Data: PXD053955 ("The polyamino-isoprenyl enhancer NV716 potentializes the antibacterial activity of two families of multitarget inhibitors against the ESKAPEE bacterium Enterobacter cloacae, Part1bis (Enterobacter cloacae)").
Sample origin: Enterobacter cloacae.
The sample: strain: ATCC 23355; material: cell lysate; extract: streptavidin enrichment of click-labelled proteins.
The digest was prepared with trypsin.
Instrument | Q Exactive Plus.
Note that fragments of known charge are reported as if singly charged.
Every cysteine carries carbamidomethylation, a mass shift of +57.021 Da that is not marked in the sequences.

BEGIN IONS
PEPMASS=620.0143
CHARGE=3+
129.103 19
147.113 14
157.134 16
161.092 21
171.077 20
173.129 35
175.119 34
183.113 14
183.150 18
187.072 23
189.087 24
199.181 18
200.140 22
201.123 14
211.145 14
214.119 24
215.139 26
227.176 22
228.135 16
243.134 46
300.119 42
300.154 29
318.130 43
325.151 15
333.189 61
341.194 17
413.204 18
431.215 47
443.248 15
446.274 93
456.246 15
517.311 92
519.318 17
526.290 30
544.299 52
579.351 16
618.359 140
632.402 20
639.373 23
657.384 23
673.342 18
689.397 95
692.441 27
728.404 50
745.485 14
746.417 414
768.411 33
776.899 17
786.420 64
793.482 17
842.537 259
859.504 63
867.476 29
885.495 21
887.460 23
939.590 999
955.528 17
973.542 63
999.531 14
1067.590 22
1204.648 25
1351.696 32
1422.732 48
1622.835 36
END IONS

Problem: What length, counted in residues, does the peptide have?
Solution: 18 residues.

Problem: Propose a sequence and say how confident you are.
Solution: TSELLLEVNLGATAIGTR - 0.99

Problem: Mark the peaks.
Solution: 175.119 [y1] | 333.189 [y3] | 446.274 [y4] | 517.311 [y5] | 618.359 [y6] | 689.397 [y7] | 746.417 [y8] | 859.504 [y9] | 973.542 [y10] | 189.087 [b2] | 318.130 [b3] | 431.215 [b4] | 544.299 [b5] | 657.384 [b6] | 786.420 [b7] | 885.495 [b8] | 999.531 [b9] | 728.404 [y8-H2O] | 955.528 [y10-H2O] | 171.077 [b2-H2O] | 300.119 [b3-H2O] | 413.204 [b4-H2O] | 526.290 [b5-H2O] | 639.373 [b6-H2O] | 768.411 [b7-H2O] | 867.476 [b8-H2O] | 161.092 [a2] | 199.181 [LL-CO internal] | 200.140 [NL-CO internal] | 214.119 [VN internal] | 215.139 [EL-CO internal] | 227.176 [LL internal] | 228.135 [NL internal] | 243.134 [EL internal] | 443.248 [SELL internal] | 456.246 [LEVN internal]

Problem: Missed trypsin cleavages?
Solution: Count: 0.

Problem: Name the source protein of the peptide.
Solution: Aspartate ammonia-lyase (TUM16652_04680, A0ABD0BP20), residues 221 to 238 (shared; other genes: 2).